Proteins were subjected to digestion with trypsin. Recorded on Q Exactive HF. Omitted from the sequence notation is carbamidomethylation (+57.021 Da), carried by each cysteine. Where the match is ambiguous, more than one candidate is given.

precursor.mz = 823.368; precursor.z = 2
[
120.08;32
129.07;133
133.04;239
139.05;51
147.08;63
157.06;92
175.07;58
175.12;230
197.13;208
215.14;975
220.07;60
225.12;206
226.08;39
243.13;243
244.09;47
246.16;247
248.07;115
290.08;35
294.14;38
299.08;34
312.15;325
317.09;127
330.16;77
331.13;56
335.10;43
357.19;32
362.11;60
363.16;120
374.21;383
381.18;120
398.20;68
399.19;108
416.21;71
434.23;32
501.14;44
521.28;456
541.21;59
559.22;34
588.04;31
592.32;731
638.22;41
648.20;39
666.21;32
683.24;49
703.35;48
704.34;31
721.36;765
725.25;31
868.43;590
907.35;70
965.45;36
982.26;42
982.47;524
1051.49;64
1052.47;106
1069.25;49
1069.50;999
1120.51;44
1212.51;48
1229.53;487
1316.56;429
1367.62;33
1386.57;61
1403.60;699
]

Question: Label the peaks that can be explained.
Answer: y1 +R = 175.12, y2 +A = 246.16, y3 +Q = 374.21, y4 +F = 521.28, y5 +A = 592.32, y6 +E = 721.36, y7 +F = 868.43, y8 +N = 982.47, y9 +S = 1069.50, y10 +C = 1229.53, y11 +S = 1316.56, y12 +S = 1403.60, b2 +EI = 243.13, b3 +S = 330.16, y3-17 = 357.19, y6-18 = 703.35, y6-17 = 704.34, y9-18 = 1051.49, y9-17 = 1052.47, y10-17 = 1212.51, y12-17 = 1386.57, b2-18 = 225.12, b3-18 = 312.15, b4-18 = 399.19, b5-18 = 559.22, b8-18 = 907.35, a2 = 215.14, SS-28 internal = 147.08, SS-18 internal = 157.06, SS internal = 175.07, SC-28 internal = 220.07, SC internal = 248.07, SSC-18 internal = 317.09, SSC internal = 335.10, CSN internal = 362.11, F immonium = 120.08, C(cam) immonium = 133.04

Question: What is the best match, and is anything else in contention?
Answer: EISSCSNFEAFQAR (99%)